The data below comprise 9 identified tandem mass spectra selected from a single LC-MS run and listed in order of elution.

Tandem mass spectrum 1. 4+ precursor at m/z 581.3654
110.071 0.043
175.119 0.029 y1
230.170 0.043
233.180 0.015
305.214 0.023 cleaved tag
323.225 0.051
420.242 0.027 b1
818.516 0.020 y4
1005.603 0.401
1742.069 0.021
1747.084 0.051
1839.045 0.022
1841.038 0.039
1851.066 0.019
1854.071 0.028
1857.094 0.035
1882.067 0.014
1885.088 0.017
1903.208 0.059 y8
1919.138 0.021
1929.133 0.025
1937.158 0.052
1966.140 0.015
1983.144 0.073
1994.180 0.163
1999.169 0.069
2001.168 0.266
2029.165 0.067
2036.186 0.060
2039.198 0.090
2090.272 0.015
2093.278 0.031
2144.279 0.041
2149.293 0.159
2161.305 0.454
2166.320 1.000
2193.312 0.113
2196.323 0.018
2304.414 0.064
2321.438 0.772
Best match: [TMTpro]-DK[TMTpro]YGK[TMTpro]PNK[TMTpro]R (probable)

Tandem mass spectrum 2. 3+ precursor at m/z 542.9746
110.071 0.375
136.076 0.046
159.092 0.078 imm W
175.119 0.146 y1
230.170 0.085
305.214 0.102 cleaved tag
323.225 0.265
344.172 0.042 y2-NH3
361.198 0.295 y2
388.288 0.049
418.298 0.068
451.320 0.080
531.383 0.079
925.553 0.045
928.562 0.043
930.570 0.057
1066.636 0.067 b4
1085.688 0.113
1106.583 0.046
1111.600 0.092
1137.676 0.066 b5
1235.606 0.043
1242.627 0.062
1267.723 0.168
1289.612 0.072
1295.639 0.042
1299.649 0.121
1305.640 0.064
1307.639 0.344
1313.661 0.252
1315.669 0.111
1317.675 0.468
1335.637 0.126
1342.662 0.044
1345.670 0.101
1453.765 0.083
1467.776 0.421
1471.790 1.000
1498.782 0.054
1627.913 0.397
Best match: [TMTpro]-AK[TMTpro]EEAEWR (probable)

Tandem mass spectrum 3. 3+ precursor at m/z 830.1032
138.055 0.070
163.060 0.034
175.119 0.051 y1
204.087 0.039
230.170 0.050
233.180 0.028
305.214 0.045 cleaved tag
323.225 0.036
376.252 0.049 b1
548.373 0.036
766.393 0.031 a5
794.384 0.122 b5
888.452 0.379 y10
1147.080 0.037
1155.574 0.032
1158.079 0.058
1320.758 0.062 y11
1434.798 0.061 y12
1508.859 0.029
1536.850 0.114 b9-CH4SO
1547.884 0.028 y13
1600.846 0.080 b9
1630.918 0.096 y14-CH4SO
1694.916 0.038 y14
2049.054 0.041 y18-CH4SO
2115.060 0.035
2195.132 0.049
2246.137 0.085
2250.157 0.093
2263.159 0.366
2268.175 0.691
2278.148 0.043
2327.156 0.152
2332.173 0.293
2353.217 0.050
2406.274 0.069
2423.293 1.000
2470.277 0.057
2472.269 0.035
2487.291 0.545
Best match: [TMTpro]-ASSEDM[Oxidation]LNK[TMTpro]PGSASSGVAR (probable)

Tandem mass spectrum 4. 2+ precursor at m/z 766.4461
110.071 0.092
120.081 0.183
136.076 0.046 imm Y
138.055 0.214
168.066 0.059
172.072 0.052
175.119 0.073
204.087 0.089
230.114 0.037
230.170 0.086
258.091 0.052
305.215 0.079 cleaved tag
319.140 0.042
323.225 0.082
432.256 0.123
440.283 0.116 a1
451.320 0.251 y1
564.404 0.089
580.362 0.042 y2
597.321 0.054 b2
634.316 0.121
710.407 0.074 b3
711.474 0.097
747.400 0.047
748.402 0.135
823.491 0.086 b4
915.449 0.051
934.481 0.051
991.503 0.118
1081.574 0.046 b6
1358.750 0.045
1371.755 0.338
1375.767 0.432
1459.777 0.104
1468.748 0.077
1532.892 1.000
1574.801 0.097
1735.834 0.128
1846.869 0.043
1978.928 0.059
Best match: [TMTpro]-YELLEEK[TMTpro] (probable)

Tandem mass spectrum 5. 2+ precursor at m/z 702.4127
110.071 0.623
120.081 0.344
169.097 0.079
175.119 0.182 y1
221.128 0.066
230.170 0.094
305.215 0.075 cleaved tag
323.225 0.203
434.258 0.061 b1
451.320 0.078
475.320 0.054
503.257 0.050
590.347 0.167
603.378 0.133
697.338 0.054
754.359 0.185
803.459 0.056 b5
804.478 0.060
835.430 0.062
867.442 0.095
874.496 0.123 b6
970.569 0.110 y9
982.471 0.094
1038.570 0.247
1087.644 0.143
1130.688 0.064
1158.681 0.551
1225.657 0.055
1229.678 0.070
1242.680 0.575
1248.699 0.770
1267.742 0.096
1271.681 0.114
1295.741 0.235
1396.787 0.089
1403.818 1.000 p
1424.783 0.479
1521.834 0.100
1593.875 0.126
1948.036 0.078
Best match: [TMTpro]-EANLAAIIER (probable)

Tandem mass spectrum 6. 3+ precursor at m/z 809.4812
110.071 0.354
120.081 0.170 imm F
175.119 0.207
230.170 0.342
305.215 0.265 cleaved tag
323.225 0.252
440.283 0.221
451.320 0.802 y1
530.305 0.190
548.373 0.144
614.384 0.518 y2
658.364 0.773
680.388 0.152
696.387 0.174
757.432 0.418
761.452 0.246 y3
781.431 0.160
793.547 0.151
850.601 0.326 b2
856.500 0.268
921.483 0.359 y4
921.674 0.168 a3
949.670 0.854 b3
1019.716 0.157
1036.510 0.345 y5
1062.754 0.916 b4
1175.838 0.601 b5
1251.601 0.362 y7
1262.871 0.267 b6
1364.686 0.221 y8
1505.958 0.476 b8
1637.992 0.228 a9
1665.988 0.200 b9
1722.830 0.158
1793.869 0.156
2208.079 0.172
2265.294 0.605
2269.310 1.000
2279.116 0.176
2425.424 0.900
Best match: [TMTpro]-K[TMTpro]LVILSQDC[Carbamidomethyl]FYK[TMTpro] (secure)
Probable co-eluting peptide: [TMTpro]-VSDAISTQYPVVDHEFDAVVVGAGGAGLR, 4+, precursor 809.17. Ions: y1 175.119, y6 530.305, y8 658.364, y9 757.432, y10 856.500, b17 2208.079, b18 2279.116

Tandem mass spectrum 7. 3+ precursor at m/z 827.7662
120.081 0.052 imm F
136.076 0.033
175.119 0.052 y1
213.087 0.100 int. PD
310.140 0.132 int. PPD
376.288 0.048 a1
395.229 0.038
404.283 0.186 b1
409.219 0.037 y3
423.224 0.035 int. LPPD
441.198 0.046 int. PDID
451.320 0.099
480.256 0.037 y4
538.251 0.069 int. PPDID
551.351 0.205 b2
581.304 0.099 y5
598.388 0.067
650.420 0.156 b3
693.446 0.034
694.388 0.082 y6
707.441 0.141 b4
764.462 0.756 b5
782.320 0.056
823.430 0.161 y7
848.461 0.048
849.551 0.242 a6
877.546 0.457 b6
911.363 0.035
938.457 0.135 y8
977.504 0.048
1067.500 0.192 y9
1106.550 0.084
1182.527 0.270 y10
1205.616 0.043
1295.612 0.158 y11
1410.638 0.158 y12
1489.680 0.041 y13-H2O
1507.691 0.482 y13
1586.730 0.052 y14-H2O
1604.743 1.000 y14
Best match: [TMTpro]-VFVGGLPPDIDEDEITASFR (secure)

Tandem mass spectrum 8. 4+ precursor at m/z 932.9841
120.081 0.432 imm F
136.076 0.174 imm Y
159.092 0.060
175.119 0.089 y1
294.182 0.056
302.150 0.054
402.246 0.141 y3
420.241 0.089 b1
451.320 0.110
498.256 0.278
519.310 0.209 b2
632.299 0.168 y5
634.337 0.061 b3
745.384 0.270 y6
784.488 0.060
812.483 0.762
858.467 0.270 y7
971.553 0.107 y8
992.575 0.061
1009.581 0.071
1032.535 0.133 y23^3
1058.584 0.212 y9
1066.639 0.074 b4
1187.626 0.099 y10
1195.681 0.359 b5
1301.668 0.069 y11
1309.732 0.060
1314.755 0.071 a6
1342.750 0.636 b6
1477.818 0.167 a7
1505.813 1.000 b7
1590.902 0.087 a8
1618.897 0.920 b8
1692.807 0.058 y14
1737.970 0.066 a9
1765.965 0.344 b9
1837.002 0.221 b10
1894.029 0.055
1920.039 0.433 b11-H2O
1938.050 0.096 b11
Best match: [TMTpro]-DVDK[TMTpro]EFYLFATVFDENESLLLDDNIR (secure)

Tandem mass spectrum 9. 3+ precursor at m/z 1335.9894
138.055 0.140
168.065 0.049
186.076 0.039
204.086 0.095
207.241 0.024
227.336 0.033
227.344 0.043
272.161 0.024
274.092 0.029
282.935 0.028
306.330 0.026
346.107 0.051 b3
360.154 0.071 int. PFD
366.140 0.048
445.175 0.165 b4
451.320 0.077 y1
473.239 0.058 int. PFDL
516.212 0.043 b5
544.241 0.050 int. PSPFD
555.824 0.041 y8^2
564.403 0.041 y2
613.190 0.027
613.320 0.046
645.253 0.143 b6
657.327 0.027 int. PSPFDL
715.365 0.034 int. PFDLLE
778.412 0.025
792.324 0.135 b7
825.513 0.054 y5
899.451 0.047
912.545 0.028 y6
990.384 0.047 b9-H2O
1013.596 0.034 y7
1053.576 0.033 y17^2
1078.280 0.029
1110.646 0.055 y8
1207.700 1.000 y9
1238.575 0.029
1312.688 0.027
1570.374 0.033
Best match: [Acetyl]-MDGVAEFSEYVSETVDVPSPFDLLEPPTSGGFLK[TMTpro] (probable)

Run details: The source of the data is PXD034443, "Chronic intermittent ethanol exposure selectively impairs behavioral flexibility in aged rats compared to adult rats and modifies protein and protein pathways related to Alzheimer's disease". Sample species: Rattus norvegicus. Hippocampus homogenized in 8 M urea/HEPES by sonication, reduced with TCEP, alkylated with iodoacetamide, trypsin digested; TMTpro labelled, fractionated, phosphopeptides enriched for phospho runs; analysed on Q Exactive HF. Digestion protease: trypsin. MS/MS acquired on Q Exactive HF.